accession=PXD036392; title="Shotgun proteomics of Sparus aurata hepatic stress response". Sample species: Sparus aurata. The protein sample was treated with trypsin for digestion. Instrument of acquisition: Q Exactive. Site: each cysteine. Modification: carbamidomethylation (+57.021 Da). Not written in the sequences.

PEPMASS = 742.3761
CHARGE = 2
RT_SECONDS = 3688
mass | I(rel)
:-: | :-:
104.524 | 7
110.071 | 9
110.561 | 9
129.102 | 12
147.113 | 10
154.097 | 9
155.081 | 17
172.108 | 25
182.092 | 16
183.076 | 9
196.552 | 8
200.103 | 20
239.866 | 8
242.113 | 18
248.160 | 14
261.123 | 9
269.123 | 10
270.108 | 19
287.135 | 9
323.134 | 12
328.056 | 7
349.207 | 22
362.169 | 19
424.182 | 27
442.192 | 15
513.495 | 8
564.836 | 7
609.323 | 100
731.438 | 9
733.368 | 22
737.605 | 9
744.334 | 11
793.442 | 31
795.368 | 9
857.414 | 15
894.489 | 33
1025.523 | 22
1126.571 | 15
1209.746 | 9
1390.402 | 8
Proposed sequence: QASATMTALPYTTK, confident, 99%
Mods: none
Molecular formula: C64H106N16O22S
Theoretical neutral mass: 1482.7388 Da
Precursor mass error: -0.8 ppm
Explained intensity: 71%
Backbone bonds with an ion: 10 of 13
Neutral mass: 1482.738 Da
Residues whose order the peaks leave open: Q1-A2, A8-L9, P10-Y11
Fragment matches: 147.113: y1, 248.160: y2, 349.207: y3, 609.323: y5, 793.442: y7, 894.489: y8, 1025.523: y9, 1126.571: y10, 200.103: b2, 287.135: b3, 129.102: y1-H2O, 182.092: b2-H2O, 183.076: b2-NH3, 269.123: b3-H2O, 270.108: b3-NH3, 442.192: b5-NH3, 744.334: b8-H2O, 857.414: b9-H2O, 172.108: a2, 733.368: p-H2O++, 261.123: PY internal, 362.169: PYT internal